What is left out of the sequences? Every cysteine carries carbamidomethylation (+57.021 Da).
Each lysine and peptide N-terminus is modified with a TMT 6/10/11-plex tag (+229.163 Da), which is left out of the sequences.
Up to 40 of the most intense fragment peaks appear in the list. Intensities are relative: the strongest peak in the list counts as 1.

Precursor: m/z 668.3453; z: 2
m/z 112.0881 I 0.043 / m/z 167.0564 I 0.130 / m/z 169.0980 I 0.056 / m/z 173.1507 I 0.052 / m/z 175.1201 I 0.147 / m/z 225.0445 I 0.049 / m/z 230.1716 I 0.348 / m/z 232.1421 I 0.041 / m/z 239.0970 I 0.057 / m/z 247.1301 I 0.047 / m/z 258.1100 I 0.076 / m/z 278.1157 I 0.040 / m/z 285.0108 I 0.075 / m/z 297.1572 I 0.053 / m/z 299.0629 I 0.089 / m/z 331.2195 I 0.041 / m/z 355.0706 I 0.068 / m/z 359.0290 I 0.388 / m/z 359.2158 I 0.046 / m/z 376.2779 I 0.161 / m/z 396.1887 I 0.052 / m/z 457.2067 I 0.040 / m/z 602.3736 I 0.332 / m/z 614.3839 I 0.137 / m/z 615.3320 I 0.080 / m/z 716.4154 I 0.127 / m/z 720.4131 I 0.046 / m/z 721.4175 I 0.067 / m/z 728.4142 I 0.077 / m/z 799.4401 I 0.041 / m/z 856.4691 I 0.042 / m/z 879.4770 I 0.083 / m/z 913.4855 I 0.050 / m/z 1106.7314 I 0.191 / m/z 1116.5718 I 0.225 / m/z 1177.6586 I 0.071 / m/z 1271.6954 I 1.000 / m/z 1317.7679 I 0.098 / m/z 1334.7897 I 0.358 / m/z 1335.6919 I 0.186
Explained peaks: 230.17: cleaved tag; 1335.69: parent; 175.12: y1; 615.33: b4; 728.41: b5; 913.49: b7; 359.22: b1; 112.09: Imm-R-17; 856.47: b6; 331.22: a1
Possible identities:
1. EANALQGTM[Oxidation]R (90%)
PTMs: oxidation on M9
Formula: C51[13C]4H95N16[15N]O19S
Calculated monoisotopic mass: 1334.6815 Da
Error: -4.1 ppm
Cleavages seen: 6 of 9
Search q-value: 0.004
Protein: Large ribosomal subunit protein uL6 (rplF, Q0K634)
Precursor neutral mass: 1334.676 Da

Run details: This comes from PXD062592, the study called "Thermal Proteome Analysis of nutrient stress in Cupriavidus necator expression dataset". Organism: Cupriavidus necator H16. Recorded for this sample: strain: H16; material: cells. The protease here was trypsin. The spectra were recorded on Q Exactive. Peaks come from MaxQuant's processed lists, in which most multiply charged fragments are given as 1+.